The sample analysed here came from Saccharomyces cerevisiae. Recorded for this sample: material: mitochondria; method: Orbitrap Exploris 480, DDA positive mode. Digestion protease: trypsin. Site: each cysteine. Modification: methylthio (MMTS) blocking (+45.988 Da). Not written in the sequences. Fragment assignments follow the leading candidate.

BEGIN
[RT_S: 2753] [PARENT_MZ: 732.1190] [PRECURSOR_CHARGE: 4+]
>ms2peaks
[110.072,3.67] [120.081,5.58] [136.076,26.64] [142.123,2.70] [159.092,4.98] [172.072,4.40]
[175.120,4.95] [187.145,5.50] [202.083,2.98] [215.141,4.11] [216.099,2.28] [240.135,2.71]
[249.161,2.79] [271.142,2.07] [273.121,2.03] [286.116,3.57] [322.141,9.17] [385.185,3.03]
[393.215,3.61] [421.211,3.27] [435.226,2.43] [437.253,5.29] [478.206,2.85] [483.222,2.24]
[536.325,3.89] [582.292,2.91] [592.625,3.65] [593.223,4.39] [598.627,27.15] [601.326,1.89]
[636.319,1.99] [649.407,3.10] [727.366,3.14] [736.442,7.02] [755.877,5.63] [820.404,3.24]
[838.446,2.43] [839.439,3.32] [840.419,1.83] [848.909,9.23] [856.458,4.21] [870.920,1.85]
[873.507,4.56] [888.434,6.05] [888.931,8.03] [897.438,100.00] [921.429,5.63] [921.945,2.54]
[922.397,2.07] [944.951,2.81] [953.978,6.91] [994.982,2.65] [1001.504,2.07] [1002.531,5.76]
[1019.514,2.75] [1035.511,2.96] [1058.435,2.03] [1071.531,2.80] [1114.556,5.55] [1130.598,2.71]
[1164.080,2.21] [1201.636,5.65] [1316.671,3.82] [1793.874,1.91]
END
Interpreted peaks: y1 at 175.120, y3 at 437.253, y4 at 536.325, y5 at 649.407, y6 at 736.442, y7 at 873.507, y8 at 1002.531, y9 at 1130.598, y10 at 1201.636, y10^2 at 601.326, y11 at 1316.671, y12^2 at 727.366, y13^2 at 755.877, y14^2 at 820.404, y15^2 at 848.909, y16 at 1793.874, y16^2 at 897.438, y16^3 at 598.627, y17^2 at 953.978, y17^3 at 636.319, y18^2 at 1035.511, y20^2 at 1114.556, y21^2 at 1164.080, b2 at 215.141, b9 at 856.458, b10 at 1019.514, y16-H2O^2 at 888.434, y16-NH3^2 at 888.931, b5-NH3 at 483.222, b6-NH3 at 582.292, b9-H2O at 838.446, b9-NH3 at 839.439, b10-H2O at 1001.504, a2 at 187.145, int NG at 172.072, int TN at 216.099, int GNV at 271.142, int TNG at 273.121, int NGN at 286.116, int SAY at 322.141, int NGNV at 385.185, int VSAY at 421.211, int SAYI at 435.226, int PGEGH at 478.206, imm. H at 110.072, imm. Y at 136.076
What it could be: {"LTNGNVVSAYIPGEGHDAQEHSIVYVR": "99%"}
Mods: none | Precursor error: +1.8 ppm | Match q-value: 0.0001 | Precursor neutral mass: 2924.447 Da